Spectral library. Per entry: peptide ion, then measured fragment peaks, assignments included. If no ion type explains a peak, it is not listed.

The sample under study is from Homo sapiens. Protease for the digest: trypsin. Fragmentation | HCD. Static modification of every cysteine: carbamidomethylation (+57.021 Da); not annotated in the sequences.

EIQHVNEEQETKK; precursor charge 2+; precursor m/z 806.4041
101.0715 27 immonium Q
110.0718 45 immonium H
129.1028 100 y1-H2O
130.0867 16 y1-NH3
147.1130 27 y1
215.1399 31 a2
225.1239 14 b2-H2O
230.1514 19 internal-TK
242.1508 4 internal-IQ
266.1252 5 internal-QH
275.2083 27 y2
353.1845 5 b3-H2O
371.1925 14 b3
376.2573 28 y3
379.2118 5 internal-IQH
480.2581 17 a4
490.2415 29 b4-H2O
508.2557 34 b4
579.3303 5 a5
589.3129 17 b5-H2O
607.3195 29 b5
621.3109 39 y10^2
633.3537 14 y5
676.3337 19 y11-H2O^2
676.8278 30 y11-NH3^2
685.3423 7 y11^2
721.3644 5 b6
762.4019 8 y6
797.3958 61 p-H2O^2
850.4005 7 b7
891.4418 16 y7
961.4314 6 b8-H2O
962.4183 5 b8-NH3
979.4387 9 b8
988.4562 8 y8-NH3
1005.4872 91 y8
1086.5305 6 y9-H2O
1089.5051 8 b9-H2O
1104.5564 60 y9
1107.4974 6 b9
1236.5581 18 b10
1241.6147 45 y10
1337.6099 4 b11
Reliability: 0.99

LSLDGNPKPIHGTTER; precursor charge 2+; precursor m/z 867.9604
110.0721 7 immonium H
173.1291 6 a2
175.1195 19 y1
201.1237 11 b2
226.1555 42 internal-PK
400.1829 3 internal-LDGN
405.2131 2 y3
429.2371 5 b4
455.7431 2 y8^2
563.2779 20 y5
568.3176 14 y10^2
582.2938 3 b6-H2O
583.2805 7 b6-NH3
600.3038 8 b6
625.3372 2 y11^2
645.3452 5 y12-NH3^2
653.8470 31 y12^2
700.3391 19 y6
711.3682 3 y13^2
767.9061 8 y14^2
811.4299 2 y15^2
813.4283 5 y7
825.4570 2 b8
858.9551 7 p-H2O^2
859.4529 22 p-NH3^2
910.4748 100 y8
1035.5880 3 b10
1038.5743 7 y9
1118.5983 3 y10-NH3
1135.6232 57 y10
1172.6511 5 b11
1306.6951 2 y12
1307.6870 3 y12 iso1
1421.7089 2 y13
Reliability: 0.99

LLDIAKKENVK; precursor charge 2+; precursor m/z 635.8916
102.0554 3 immonium E
129.1028 100 y1-H2O
130.0869 20 y1-NH3
147.1134 44 y1
199.1809 44 a2
200.1397 5 internal-AK
201.1243 17 internal-LD-CO
227.1751 20 b2
229.1196 10 internal-LD
246.1837 4 y2
342.2035 42 b3
343.1628 12 internal-ENV
413.2428 4 internal-LDIA
465.2939 6 y8^2
471.2531 4 y4-H2O
472.2316 3 y4-NH3
489.2642 6 y4
522.8084 26 y9^2
579.3528 6 y10^2
617.3705 19 y5
745.4620 23 y6
799.4639 4 y7-NH3
816.4996 35 y7
929.5781 7 y8
1044.6189 23 y9
Reliability: 0.99

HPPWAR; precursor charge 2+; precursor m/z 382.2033
110.0717 99 immonium H
158.0922 2 y1-NH3
175.1192 18 y1
235.1190 46 b2
246.1563 10 y2
265.1479 22 y4^2
284.1396 2 internal-PW
313.6741 99 y5^2
373.1984 47 p-H2O^2
432.2363 15 y3
512.2609 6 y4-NH3
529.2883 86 y4
609.3171 6 y5-NH3
626.3413 100 y5
Reliability: 0.99

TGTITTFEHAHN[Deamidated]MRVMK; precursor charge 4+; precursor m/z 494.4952
102.0555 12 immonium E
104.0531 15 immonium M
110.0714 60 immonium H
120.0809 100 immonium F
129.1022 74 y1-H2O
130.0862 46 y1-NH3
131.0813 23 a2
147.1125 46 y1
159.0764 40 b2
242.1131 10 b3-H2O
260.1234 10 b3
332.6847 18 y5^2
562.7701 10 y9^2
563.2740 10 y9^2 iso1
563.7731 11 y9^2 iso2
664.3621 37 y5
700.8303 33 y11^2
751.3517 23 y12^2
779.3940 19 y6
801.8802 36 y13^2
802.3814 41 y13^2 iso1
916.4432 17 y7
Reliability: 0.99

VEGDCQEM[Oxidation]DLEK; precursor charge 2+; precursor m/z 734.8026
102.0554 33 immonium E
129.1026 25 y1-H2O
130.0867 8 y1-NH3
133.0430 7 immonium C(cam)
147.1132 28 y1
201.1238 100 a2
229.1189 60 b2
258.1446 6 a3
276.1563 11 y2
286.1387 8 b3
504.2690 8 y4
534.7176 19 y8^2
651.2985 12 y5
780.3436 22 y6
908.3967 12 y7
1240.4852 48 y10
Reliability: 0.99